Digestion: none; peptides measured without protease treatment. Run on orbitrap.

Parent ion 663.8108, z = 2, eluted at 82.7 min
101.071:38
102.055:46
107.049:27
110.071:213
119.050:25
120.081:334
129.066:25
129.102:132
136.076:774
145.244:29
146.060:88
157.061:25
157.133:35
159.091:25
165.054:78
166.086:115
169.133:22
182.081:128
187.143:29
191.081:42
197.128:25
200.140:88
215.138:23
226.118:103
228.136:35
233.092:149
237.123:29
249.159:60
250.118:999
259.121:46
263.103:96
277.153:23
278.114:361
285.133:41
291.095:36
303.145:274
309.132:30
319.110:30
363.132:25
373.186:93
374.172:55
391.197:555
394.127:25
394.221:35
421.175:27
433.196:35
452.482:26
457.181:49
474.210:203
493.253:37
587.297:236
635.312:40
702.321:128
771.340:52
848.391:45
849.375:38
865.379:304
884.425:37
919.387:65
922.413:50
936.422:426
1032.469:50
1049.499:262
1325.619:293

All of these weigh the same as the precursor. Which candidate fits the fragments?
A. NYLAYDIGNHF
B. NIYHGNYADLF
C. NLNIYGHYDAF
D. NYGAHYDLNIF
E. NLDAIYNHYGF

Best fit: A

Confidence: firm
Peak annotations: y1 166.086, y2 303.145, y4 474.210, y5 587.297, y6 702.321, y7 865.379, y7^2 433.196, y8 936.422, y9 1049.499, b2 278.114, b3 391.197, y2-18 285.133, y4-17 457.181, y8-17 919.387, y9-17 1032.469, b3-18 373.186, b3-17 374.172, a2 250.118, int. YL-28 249.159, int. YL 277.153, int. GNH 309.132, H immonium 110.071, F immonium 120.081, Y immonium 136.076